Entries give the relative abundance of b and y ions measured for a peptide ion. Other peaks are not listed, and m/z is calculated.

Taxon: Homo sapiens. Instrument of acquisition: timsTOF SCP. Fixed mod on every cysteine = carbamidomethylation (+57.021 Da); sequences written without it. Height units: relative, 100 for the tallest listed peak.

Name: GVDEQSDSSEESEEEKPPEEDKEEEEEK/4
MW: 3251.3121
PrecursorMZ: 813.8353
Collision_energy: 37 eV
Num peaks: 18
272.124 29 b3
276.155 47 y2
396.667 100 y6^2
401.167 47 b4
460.714 81 y7^2
529.225 60 b5
534.241 75 y4
616.257 59 b6
663.283 72 y5
731.284 27 b7
744.323 55 y12^2
792.326 39 y6
818.316 34 b8
1034.391 52 b10
1045.450 56 y17^2
1109.443 14 b20^2
1164.490 6 y9
1487.638 37 y12

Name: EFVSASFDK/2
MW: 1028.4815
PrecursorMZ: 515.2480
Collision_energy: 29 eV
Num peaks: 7
262.140 34 y2
277.118 58 b2
409.208 33 y3
496.240 43 y4
567.277 19 y5
654.309 100 y6
753.378 30 y7

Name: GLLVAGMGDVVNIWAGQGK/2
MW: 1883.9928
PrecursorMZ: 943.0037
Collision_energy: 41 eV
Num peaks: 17
284.197 41 b3
383.265 59 b4
454.302 79 b5
460.251 45 y5
511.324 92 b6
642.364 51 b7
646.331 74 y6
814.413 33 b9
873.458 78 y8
913.481 100 b10
972.526 89 y9
1012.550 35 b11
1126.593 17 b12
1239.677 52 b13
1243.643 32 y12
1431.705 28 y14
1502.742 27 y15

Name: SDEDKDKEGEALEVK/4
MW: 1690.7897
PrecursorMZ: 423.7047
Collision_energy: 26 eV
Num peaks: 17
246.181 100 y2
288.119 5 b5^2
332.109 23 b3
373.208 13 y7^2
375.224 42 y3
488.308 33 y4
502.712 44 b9^2
559.345 51 y5
567.233 61 b10^2
575.231 47 b5
680.851 42 y12^2
688.388 35 y6
690.258 24 b6
745.409 30 y7
818.353 43 b7
874.452 54 y8
947.395 33 b8

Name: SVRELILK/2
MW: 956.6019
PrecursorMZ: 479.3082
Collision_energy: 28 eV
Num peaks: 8
260.197 37 y2
343.209 77 b3
373.281 49 y3
472.251 43 b4
585.336 100 b5
698.420 90 b6
771.509 21 y6
811.504 89 b7